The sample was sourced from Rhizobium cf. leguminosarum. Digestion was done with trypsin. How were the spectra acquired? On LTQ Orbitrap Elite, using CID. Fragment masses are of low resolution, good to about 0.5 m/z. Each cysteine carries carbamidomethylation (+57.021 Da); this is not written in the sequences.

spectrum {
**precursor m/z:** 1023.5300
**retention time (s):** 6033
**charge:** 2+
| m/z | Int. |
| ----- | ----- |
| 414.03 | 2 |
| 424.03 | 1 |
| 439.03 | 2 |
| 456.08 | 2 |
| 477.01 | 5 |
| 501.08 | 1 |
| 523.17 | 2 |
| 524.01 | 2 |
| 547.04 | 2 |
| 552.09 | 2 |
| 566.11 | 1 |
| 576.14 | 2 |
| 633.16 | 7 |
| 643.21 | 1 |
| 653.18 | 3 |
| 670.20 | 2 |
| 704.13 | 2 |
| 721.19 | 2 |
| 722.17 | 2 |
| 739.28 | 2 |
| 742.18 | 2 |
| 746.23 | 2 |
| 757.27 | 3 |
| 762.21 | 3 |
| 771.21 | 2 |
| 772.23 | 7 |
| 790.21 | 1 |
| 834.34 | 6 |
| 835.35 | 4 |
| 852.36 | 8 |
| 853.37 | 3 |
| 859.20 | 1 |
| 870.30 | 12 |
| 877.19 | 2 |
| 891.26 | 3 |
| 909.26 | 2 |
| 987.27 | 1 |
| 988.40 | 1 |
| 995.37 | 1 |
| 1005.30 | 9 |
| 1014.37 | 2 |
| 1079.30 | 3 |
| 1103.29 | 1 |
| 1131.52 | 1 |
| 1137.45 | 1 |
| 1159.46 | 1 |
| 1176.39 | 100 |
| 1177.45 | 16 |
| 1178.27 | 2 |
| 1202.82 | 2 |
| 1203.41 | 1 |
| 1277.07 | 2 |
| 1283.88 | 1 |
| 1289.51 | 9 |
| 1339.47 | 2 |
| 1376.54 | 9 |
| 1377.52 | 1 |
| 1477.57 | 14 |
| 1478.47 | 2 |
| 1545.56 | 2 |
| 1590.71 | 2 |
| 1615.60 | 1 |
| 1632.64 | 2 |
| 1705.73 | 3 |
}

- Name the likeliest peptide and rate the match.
  QLVDITSLPGMENFSPVAK
Posterior probability: 99%

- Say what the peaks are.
  y11	1176.39
y11 isotope	1177.45
y14	1477.57
b8	870.30
y12	1289.51
y13	1376.54
y9-NH3	1005.30
b8-H2O	852.36
y16	1705.73
b6-NH3	653.18
y8	891.26
y7	762.21
b7	757.27
y10	1079.30
b15	1632.64
b7-H2O	739.28
y15	1590.71
precursor-H2O++	1014.37
b5-NH3	552.09
y14 isotope	1478.47
y13 isotope	1377.52

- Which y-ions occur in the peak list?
  y7, y8, y10, y11, y12, y13, y14, y15 and y16.

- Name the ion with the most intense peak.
  The ion y11 accounts for m/z 1176.39: the last 11 residues (PGMENFSPVAK), charge 1+.

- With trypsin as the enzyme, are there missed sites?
  No missed sites.

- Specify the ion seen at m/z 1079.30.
  Peak m/z 1079.30 -> y10: the last 10 residues (GMENFSPVAK), charge 1+.